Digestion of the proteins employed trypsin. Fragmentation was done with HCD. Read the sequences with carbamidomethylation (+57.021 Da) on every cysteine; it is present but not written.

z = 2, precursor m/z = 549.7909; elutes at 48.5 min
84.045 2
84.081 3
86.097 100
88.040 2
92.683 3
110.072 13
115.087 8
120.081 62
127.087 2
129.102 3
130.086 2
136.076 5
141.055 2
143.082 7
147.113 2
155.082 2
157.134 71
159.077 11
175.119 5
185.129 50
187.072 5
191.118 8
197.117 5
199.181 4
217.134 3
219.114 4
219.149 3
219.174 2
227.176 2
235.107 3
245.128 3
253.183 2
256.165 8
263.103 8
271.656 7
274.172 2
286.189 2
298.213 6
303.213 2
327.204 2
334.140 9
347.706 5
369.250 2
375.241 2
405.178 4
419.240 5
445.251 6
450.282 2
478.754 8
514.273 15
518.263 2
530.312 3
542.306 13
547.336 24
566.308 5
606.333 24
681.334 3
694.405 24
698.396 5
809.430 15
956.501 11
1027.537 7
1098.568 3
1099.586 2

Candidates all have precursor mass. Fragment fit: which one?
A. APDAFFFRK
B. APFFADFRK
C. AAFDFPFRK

Choice C (AAFDFPFRK).

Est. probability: 0.99
Peaks accounted for: 84.081 Imm-K-NH3; 88.040 Imm-D; 115.087 a2; 120.081 Imm-F; 129.102 y1-H2O; 130.086 y1-NH3; 143.082 b2; 147.113 y1; 274.172 y4²⁺; 286.189 y2-NH3; 303.213 y2; 334.140 AFD internal; 347.706 y5²⁺; 405.178 b4; 450.282 y3; 478.754 y7²⁺; 514.273 y8²⁺; 530.312 y4-NH3; 547.336 y4; 694.405 y5; 809.430 y6; 956.501 y7; 1027.537 y8; 1098.568 p